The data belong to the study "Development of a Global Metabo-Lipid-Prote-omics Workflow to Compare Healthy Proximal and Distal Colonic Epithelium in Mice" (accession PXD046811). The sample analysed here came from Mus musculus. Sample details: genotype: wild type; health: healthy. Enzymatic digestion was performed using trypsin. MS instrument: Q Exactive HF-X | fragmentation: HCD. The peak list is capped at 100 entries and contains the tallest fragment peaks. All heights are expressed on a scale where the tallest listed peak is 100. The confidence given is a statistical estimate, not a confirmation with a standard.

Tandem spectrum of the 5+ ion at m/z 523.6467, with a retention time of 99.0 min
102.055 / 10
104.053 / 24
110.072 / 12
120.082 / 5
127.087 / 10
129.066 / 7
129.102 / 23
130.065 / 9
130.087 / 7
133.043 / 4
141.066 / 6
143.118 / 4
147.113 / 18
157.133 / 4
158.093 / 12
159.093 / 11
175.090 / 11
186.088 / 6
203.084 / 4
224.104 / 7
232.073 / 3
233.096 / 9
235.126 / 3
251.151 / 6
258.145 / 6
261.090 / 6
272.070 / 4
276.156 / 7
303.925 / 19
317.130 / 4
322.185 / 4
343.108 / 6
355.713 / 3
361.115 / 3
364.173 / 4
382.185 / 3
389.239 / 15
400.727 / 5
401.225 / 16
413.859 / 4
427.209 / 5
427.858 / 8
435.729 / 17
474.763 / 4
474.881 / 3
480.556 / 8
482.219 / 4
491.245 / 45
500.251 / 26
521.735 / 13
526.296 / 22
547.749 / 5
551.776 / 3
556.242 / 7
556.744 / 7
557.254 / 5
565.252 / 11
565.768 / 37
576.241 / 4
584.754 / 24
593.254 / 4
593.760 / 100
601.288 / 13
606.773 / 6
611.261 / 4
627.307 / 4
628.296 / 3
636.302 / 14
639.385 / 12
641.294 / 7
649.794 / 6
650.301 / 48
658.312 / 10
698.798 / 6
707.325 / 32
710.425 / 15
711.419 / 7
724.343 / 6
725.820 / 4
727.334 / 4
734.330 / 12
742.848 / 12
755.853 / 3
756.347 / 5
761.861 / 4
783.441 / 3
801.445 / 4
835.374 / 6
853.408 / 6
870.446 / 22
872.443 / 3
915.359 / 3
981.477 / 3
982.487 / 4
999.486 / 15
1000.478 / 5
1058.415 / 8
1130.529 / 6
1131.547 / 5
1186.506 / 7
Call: KPDRDDWESGLNAMEC[Carbamidomethyl]ALHLEK
Est. probability: 99%
Runners-up: none
Formula: C110H172N32O38S2
Calculated mass: 2613.1952 Da
Error: +0.7 ppm
Cleavages seen: 15 of 21
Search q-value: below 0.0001
Organism: Mus musculus
Peaks accounted for: y1 = 147.113, y2 = 276.156, y3 = 389.239, y4 = 526.296, y5 = 639.385, y6 = 710.425, y6++ = 355.713, y7 = 870.446, y7++ = 435.729, y8 = 999.486, y8++ = 500.251, y9 = 1130.529, y9++ = 565.768, y10++ = 601.288, y11++ = 658.312, b6 = 727.334, b6++ = 364.173, b8++ = 521.735, b9++ = 565.252, b10 = 1186.506, b10++ = 593.760, b11++ = 650.301, b12++ = 707.325, b13++ = 742.848, y1-H2O = 129.102, y1-NH3 = 130.087, y2-H2O = 258.145, y7-NH3++ = 427.209, y8-H2O = 981.477, y8-H2O++ = 491.245, y9-NH3++ = 557.254, y11-NH3++ = 649.794, b9-H2O++ = 556.242, b9-NH3++ = 556.744, b10-H2O++ = 584.754, b11-H2O++ = 641.294, b13-NH3++ = 734.330, internal NA-CO = 158.093, internal AM-CO = 175.090, internal NA = 186.088, internal AM = 203.084, internal C[Carbamidomethyl]A = 232.073, internal ME-CO = 233.096, internal LH = 251.151, internal ME = 261.090, internal NAM = 317.130, internal ALH = 322.185, internal EC[Carbamidomethyl]A-H2O = 343.108, internal EC[Carbamidomethyl]A = 361.115, internal C[Carbamidomethyl]ALH = 482.219, imm E = 102.055, imm M = 104.053, imm H = 110.072, imm C(cam) = 133.043, imm W = 159.093, y8-H2O isotope = 982.487